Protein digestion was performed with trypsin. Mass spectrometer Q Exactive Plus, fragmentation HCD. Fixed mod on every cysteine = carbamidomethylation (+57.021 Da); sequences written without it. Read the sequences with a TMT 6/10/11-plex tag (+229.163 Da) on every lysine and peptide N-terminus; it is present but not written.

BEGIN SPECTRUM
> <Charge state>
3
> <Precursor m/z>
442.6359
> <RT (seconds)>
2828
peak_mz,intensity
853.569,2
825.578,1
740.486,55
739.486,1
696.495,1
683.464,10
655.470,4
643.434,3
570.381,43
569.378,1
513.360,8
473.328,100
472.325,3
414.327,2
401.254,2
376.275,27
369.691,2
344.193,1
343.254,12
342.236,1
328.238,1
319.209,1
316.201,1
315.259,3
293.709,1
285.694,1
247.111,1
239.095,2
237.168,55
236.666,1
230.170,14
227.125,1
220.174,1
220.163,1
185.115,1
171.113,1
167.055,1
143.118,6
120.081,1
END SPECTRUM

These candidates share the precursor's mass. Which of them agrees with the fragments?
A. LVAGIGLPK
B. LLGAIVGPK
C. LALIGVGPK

A fits best.

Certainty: 99%
Peak labels: 143.118 internal VA-CO, 171.113 internal VA, 230.170 whole tag, 237.168 y2++, 293.709 y3++, 315.259 a1, 343.254 b1, 376.275 y1, 414.327 a2, 473.328 y2, 513.360 b3, 570.381 b4, 643.434 y4, 655.470 a5, 683.464 b5, 739.486 y5-NH3, 740.486 b6, 825.578 a7, 853.569 b7